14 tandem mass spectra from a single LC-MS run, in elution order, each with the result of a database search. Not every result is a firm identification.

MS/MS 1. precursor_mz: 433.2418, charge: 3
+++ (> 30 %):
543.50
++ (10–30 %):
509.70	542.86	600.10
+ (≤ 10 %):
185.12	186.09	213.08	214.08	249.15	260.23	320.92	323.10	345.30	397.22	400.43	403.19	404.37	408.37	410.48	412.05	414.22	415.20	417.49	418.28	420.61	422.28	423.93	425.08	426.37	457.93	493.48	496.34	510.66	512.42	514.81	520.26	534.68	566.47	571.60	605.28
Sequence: VLGNPK(+57.02)NEELK
How sure: long shot
Other contenders: VLGNPKNEE(+57.02)LK (long shot); VLGNPKNE(+57.02)ELK (long shot)
Too few site-determining ions to place the modification firmly.
Labelled peaks (best match):
| m/z | ion |
|---|---|
| 185.12 | a_2 |
| 213.08 | b_2 |
| 457.93 | y_7++ |
| 543.50 | y_9++ |
| 600.10 | y_10++ |

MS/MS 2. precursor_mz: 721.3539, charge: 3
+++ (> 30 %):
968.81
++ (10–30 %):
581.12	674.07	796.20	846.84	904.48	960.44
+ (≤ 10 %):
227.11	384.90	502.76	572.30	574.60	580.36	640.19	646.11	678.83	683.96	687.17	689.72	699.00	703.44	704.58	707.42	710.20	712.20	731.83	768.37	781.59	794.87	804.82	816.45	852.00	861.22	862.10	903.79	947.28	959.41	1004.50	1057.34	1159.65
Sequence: LIEDTEDWRPRTGTTQ(+0.98)SR
How sure: long shot
Other contenders: LIEDTEDWR(+0.98)PRTGTTQSR (long shot); LIEDTEDWRPR(+0.98)TGTTQSR (long shot)
Too few site-determining ions to place the modification firmly.
Labelled peaks (best match):
| m/z | ion |
|---|---|
| 227.11 | b_2 |
| 502.76 | y_9++ |
| 572.30 | b_5 |
| 581.12 | y_10++ |
| 674.07 | y_11++ |
| 796.20 | y_13++ |
| 816.45 | b_7 |
| 846.84 | y_14++ |
| 959.41 | y_16-H2O++ |
| 968.81 | y_16++ |
| 1004.50 | y_9 |

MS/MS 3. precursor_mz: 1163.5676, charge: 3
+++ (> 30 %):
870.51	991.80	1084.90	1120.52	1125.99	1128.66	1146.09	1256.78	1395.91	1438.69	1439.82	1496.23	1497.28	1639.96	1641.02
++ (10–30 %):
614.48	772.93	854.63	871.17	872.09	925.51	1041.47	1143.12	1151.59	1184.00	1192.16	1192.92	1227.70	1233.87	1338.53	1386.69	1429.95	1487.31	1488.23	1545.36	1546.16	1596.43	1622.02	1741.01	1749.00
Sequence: IPSTVDSNYQQSSVNQPVN(+0.98)AMSSQAANARPTPK
How sure: likely
Other contenders: IPSTVDSNYQQSSVN(+0.98)QPVNAMSSQAANARPTPK (long shot)
Too few site-determining ions to place the modification firmly.
Labelled peaks (best match):
| m/z | ion |
|---|---|
| 614.48 | y_12++ |
| 772.93 | y_15++ |
| 854.63 | y_8 |
| 871.17 | y_17++ |
| 925.51 | y_9 |
| 1041.47 | y_20++ |
| 1084.90 | y_21++ |
| 1125.99 | y_32+++ |
| 1128.66 | y_22++ |
| 1184.00 | y_23-H2O++ |
| 1192.92 | y_23++ |
| 1227.70 | y_12 |
| 1233.87 | b_11 |
| 1256.78 | y_24++ |
| 1338.53 | y_25++ |
| 1429.95 | y_14 |
| 1438.69 | y_27++ |
| 1487.31 | y_28-H2O++ |
| 1496.23 | y_28++ |
| 1546.16 | y_29++ |
| 1596.43 | y_30++ |
| 1639.96 | y_31++ |
| 1741.01 | y_17 |
| 1749.00 | b_16 |

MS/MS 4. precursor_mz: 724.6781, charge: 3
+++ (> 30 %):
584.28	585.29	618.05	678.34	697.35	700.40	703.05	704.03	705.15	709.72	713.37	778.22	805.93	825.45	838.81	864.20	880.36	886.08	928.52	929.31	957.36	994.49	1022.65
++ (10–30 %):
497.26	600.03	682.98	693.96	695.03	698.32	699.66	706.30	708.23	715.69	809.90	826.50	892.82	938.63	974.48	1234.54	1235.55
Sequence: K(+57.02)MEGDLNEMEIQLSHANR
How sure: long shot
Other contenders: KM(+57.02)EGDLNEMEIQLSHANR (long shot); (+57.02)-KMEGDLNEMEIQLSHANR (long shot); KMEGD(+57.02)LNEMEIQLSHANR (long shot)
Too few site-determining ions to place the modification firmly.
Labelled peaks (best match):
| m/z | ion |
|---|---|
| 497.26 | y_4 |
| 584.28 | y_5 |
| 585.29 | y_5 iso1 |
| 600.03 | y_10++ |
| 618.05 | b_10++ |
| 697.35 | y_6 |
| 698.32 | y_6 iso1 |
| 713.37 | b_6-H2O |
| 778.22 | y_13++ |
| 825.45 | y_7 |
| 826.50 | y_7 iso1 |
| 838.81 | b_14++ |
| 864.20 | y_15++ |
| 928.52 | y_16++ |
| 938.63 | y_8 |
| 957.36 | b_8-NH3 |
| 974.48 | b_8 |
| 1234.54 | b_10 |
| 1235.55 | b_10 iso1 |

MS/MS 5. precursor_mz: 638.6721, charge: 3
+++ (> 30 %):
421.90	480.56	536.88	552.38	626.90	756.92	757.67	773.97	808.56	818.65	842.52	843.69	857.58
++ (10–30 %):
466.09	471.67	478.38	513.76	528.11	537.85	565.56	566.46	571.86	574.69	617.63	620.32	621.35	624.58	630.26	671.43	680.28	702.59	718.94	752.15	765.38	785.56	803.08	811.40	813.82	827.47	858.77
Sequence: RQFAAQAN(+0.98)AIGPWIQNK
How sure: long shot
Other contenders: RQFAAQ(+0.98)ANAIGPWIQNK (long shot); RQ(+0.98)FAAQANAIGPWIQNK (long shot)
Too few site-determining ions to place the modification firmly.
Labelled peaks (best match):
| m/z | ion |
|---|---|
| 421.90 | y_7++ |
| 478.38 | y_8++ |
| 480.56 | b_9++ |
| 513.76 | y_9++ |
| 536.88 | b_10++ |
| 565.56 | b_11++ |
| 785.56 | y_6 |
| 827.47 | b_15++ |
| 842.52 | y_7 |
| 843.69 | y_7 iso1 |

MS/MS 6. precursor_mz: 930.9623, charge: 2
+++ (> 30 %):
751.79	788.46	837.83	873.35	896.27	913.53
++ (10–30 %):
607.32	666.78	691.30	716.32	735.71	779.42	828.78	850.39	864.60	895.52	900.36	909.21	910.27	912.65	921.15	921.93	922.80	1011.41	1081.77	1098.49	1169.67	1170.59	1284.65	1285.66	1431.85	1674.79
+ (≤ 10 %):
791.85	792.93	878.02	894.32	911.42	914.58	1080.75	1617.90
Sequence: N(+0.98)YLGKDAGFDSEIFKR
How sure: toss-up
Other contenders: NYLGKDAGFDSEIFKR picked at isotope +1 (long shot)
The 1 Da shift has two readings: isotope or deamidation.
Labelled peaks (best match):
| m/z | ion |
|---|---|
| 735.71 | y_13++ |
| 779.42 | y_6 |
| 864.60 | y_15-H2O++ |
| 873.35 | y_15++ |
| 894.32 | y_7 |
| 1098.49 | y_9 |
| 1169.67 | y_10 or b_11 |
| 1284.65 | y_11 |
| 1285.66 | y_11 iso1 |

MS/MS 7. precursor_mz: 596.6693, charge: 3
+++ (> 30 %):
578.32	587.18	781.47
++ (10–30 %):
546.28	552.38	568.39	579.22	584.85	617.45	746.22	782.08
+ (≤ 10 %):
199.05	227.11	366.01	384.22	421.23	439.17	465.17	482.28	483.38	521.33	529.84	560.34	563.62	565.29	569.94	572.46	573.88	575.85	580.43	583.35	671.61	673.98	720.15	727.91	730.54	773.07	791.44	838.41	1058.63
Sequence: ILASDK(+57.02)PYILAEELR
How sure: likely
Labelled peaks:
| m/z | ion |
|---|---|
| 199.05 | a_2 |
| 227.11 | b_2 |
| 482.28 | b_5-H2O |
| 529.84 | b_9++ |
| 546.28 | y_4 |
| 552.38 | y_9++ |
| 617.45 | y_5 |
| 730.54 | y_6 |
| 746.22 | y_12++ |
| 781.47 | y_13++ |
| 1058.63 | b_9 |

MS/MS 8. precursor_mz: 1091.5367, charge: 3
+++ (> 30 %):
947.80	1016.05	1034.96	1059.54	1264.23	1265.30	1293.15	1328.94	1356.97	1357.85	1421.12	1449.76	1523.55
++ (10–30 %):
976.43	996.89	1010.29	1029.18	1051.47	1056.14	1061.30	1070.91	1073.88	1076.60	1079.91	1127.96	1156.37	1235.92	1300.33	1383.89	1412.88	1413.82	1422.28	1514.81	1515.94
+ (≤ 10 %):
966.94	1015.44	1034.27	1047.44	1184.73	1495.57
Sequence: GIGFGQGAGC(+57.02)LSTDTGEHLGLQFQQSPK(+58.01)PAR
How sure: long shot
Labelled peaks:
| m/z | ion |
|---|---|
| 947.80 | y_26+++ |
| 966.94 | y_27+++ |
| 976.43 | y_17++ |
| 1015.44 | b_21++ |
| 1016.05 | y_28+++ |
| 1034.27 | y_18++ |
| 1034.96 | y_29+++ |
| 1127.96 | y_20++ |
| 1184.73 | y_21++ |
| 1293.15 | y_23++ |
| 1328.94 | y_24++ |
| 1356.97 | y_25++ |
| 1421.12 | y_26++ |
| 1449.76 | y_27++ |
| 1523.55 | y_28++ |

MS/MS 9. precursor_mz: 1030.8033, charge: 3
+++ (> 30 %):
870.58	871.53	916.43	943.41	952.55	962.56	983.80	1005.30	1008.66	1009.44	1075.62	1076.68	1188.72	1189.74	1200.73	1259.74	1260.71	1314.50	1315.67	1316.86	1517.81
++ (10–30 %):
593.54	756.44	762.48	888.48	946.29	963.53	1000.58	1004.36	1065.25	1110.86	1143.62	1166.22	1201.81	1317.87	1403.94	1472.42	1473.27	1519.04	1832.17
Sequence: M(+15.99)KEEEVEALLAGQEDSN(+0.98)GC(+57.02)INYEAFVK
How sure: near certain
Labelled peaks:
| m/z | ion |
|---|---|
| 593.54 | y_5 |
| 756.44 | y_6 |
| 762.48 | b_6 |
| 870.58 | y_7 |
| 916.43 | y_16++ |
| 946.29 | b_17++ |
| 962.56 | b_8 |
| 963.53 | b_8 iso1 |
| 983.80 | y_8 |
| 1008.66 | y_18++ |
| 1065.25 | y_19++ |
| 1075.62 | b_9 |
| 1076.68 | b_9 iso1 |
| 1143.62 | y_9 |
| 1188.72 | b_10 |
| 1200.73 | y_10 |
| 1201.81 | y_10 iso1 |
| 1259.74 | b_11 |
| 1260.71 | b_11 iso1 |
| 1314.50 | b_23++ |
| 1315.67 | y_11 |
| 1472.42 | y_26++ |
| 1517.81 | y_13 |

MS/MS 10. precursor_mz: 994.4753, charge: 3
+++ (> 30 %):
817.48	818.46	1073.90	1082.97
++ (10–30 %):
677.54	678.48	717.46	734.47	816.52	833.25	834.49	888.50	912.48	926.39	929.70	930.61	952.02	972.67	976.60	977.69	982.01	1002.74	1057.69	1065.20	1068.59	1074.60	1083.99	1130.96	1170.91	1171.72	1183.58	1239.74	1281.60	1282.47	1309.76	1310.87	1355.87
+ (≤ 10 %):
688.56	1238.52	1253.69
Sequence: VDHFVQWGVDNYN(+0.98)YLQNAPPGFFPR
How sure: toss-up
Other contenders: VDHFVQWGVDN(+0.98)YNYLQNAPPGFFPR (long shot); VDHFVQWGVDNYNYLQNAPPGFFPR picked at isotope +1 (long shot)
Labelled peaks (best match):
| m/z | ion |
|---|---|
| 817.48 | y_7 |
| 818.46 | y_7 iso1 |
| 888.50 | y_8 |
| 912.48 | b_7 |
| 926.39 | b_15++ |
| 1002.74 | y_9 |
| 1068.59 | b_9 |
| 1073.90 | b_18-H2O++ |
| 1082.97 | b_18++ |
| 1183.58 | b_10 |
| 1282.47 | b_22++ |
| 1355.87 | b_23++ |

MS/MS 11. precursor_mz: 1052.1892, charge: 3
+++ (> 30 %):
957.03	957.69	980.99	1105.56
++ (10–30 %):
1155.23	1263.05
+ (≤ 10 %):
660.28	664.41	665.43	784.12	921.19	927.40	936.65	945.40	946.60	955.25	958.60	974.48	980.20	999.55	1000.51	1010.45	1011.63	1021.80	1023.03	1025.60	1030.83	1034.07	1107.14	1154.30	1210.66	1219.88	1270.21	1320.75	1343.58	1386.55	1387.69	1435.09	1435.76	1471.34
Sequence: LTAPSC(+57.02)SEVPLQGYQQ(+0.98)ALEASMKPFVSSK
How sure: long shot
Other contenders: LTAPSC(+57.02)SEVPLQGYQ(+0.98)QALEASMKPFVSSK (long shot); LTAPSC(+57.02)SEVPLQ(+0.98)GYQQALEASMKPFVSSK (long shot)
Too few site-determining ions to place the modification firmly.
Labelled peaks (best match):
| m/z | ion |
|---|---|
| 664.41 | y_6 |
| 936.65 | y_17++ |
| 945.40 | b_9 |
| 957.03 | y_26+++ |
| 980.99 | y_27+++ |
| 1000.51 | y_18++ |
| 1010.45 | y_9 |
| 1011.63 | y_9 iso1 |
| 1105.56 | y_20++ |
| 1155.23 | y_21++ |
| 1263.05 | y_23++ |
| 1386.55 | y_25++ |
| 1435.09 | y_26++ |

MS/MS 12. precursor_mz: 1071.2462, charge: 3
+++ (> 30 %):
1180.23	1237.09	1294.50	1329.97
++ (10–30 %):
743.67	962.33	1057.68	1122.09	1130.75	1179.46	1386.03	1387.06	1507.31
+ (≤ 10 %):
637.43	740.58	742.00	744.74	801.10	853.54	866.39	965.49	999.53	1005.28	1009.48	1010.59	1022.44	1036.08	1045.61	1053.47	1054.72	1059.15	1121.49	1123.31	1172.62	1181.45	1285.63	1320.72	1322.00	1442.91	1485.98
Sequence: VVELLADIVQN(+0.98)SSLEDSQIEKERDVILR
How sure: toss-up
Other contenders: VVELLADIVQ(+0.98)NSSLEDSQIEKERDVILR (long shot); VVELLADIVQNSSLEDSQ(+0.98)IEKERDVILR (long shot)
Too few site-determining ions to place the modification firmly.
Labelled peaks (best match):
| m/z | ion |
|---|---|
| 740.58 | b_7 |
| 742.00 | b_14++ |
| 743.67 | y_12++ |
| 801.10 | y_13++ |
| 853.54 | b_8 |
| 962.33 | y_25+++ or b_18-H2O++ |
| 965.49 | y_16++ |
| 1005.28 | y_26+++ |
| 1009.48 | y_17++ |
| 1057.68 | y_18-H2O++ |
| 1121.49 | y_19-H2O++ |
| 1130.75 | y_19++ |
| 1180.23 | y_20++ |
| 1237.09 | y_21++ |
| 1294.50 | y_22++ |
| 1320.72 | y_23-H2O++ |
| 1329.97 | y_23++ |
| 1386.03 | y_24++ |
| 1442.91 | y_25++ |
| 1485.98 | y_12 |
| 1507.31 | y_26++ |

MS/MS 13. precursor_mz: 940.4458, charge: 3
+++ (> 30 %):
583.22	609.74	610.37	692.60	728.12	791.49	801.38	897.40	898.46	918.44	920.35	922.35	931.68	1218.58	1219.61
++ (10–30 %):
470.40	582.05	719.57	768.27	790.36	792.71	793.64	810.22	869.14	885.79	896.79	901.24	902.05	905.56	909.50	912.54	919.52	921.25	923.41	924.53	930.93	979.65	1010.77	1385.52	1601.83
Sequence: (+57.02)-FSKEEIDQMFAAFPPDVTGNLDYK
How sure: long shot
Other contenders: FSK(+57.02)EEIDQMFAAFPPDVTGNLDYK (long shot)
Too few site-determining ions to place the modification firmly.
Labelled peaks (best match):
| m/z | ion |
|---|---|
| 583.22 | b_9++ |
| 609.74 | y_11++ |
| 692.60 | b_11++ |
| 728.12 | b_12++ |
| 791.49 | b_6 |
| 801.38 | b_13++ |
| 810.22 | y_7 |
| 898.46 | b_15++ |
| 909.50 | y_8 |
| 1218.58 | y_11 |
| 1219.61 | y_11 iso1 |
| 1601.83 | b_13 |

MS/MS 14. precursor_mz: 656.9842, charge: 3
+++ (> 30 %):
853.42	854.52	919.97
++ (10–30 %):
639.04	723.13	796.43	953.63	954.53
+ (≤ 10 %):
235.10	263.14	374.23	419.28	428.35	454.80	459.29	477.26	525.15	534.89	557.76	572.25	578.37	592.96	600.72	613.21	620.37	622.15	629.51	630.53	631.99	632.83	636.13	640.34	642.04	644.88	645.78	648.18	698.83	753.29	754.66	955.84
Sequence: MMDFETFLPMLQHISK picked at isotope +1
How sure: long shot
Other contenders: MMDFETFLPMLQ(+0.98)HISK (long shot)
The 1 Da shift has two readings: isotope or deamidation.
Labelled peaks (best match):
| m/z | ion |
|---|---|
| 235.10 | a_2 |
| 263.14 | b_2 |
| 477.26 | y_8++ |
| 613.21 | y_15+++ or b_10-H2O++ |
| 853.42 | y_14++ |
| 953.63 | y_8 |

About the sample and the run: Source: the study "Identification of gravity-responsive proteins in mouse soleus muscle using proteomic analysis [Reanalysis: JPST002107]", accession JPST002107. The sample was prepared from Mus musculus. Enzymatic digestion was performed using trypsin. Mass spectrometer LTQ Orbitrap Elite, fragmentation CID. Fragment masses are of low resolution, good to about 0.5 m/z.